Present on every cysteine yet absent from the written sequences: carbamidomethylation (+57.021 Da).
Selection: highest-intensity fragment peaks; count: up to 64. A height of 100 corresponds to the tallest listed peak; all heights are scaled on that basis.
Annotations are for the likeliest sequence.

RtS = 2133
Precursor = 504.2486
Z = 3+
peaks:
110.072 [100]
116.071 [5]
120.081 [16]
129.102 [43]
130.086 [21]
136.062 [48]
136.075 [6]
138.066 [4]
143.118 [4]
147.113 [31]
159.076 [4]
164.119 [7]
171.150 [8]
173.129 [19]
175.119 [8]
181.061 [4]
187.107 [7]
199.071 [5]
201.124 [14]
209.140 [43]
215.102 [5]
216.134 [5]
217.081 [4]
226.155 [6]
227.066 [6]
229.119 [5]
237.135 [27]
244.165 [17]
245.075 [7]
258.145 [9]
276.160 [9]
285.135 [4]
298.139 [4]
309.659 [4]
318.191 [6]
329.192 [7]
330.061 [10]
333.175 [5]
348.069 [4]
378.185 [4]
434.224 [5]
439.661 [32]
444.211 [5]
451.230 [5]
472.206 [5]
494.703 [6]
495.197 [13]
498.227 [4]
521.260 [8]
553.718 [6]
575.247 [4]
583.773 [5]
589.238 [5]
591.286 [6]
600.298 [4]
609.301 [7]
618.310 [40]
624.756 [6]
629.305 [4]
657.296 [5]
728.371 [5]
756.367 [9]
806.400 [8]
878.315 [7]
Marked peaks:
  147.11 y_1 +K
  276.16 y_2 +E
  333.18 y_3 +G
  434.22 y_4 +T
  521.26 y_5 +S
  618.31 y_6 +P
  309.66 y_6^2
  378.19 y_7^2 +H
  237.14 b_2 +HV
  451.23 b_4 +VD
  609.30 b_6 +SA
  756.37 b_7 +F
  129.10 y_1-H2O
  130.09 y_1-NH3
  258.15 y_2-H2O
  600.30 y_6-H2O
  318.19 b_3-H2O
  591.29 b_6-H2O
  209.14 a_2
  728.37 a_7
  159.08 internal SA
  187.11 internal VD-CO
  215.10 internal VD
  285.14 internal FH
  472.21 internal PSTGE
  110.07 imm(H)
  120.08 imm(F)
Sequences that fit:
1. HVVDSAFHPSTGEK - 0.99
Molecular formula: C66H99N19O22 | Calculated monoisotopic mass: 1509.7212 Da | Taxon: Caenorhabditis elegans | Observed mass: 1509.724 Da | Stretches of unproven order: H1-V2, V3-D4, S5-A6

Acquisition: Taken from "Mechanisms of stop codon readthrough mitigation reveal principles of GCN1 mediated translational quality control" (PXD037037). Species in the dataset: Caenorhabditis elegans and Homo sapiens. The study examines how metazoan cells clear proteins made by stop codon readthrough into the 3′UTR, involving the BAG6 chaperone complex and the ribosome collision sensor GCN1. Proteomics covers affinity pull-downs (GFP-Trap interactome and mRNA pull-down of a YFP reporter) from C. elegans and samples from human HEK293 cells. Proteins were subjected to digestion with trypsin. Mass spectrometer Q Exactive HF, fragmentation HCD.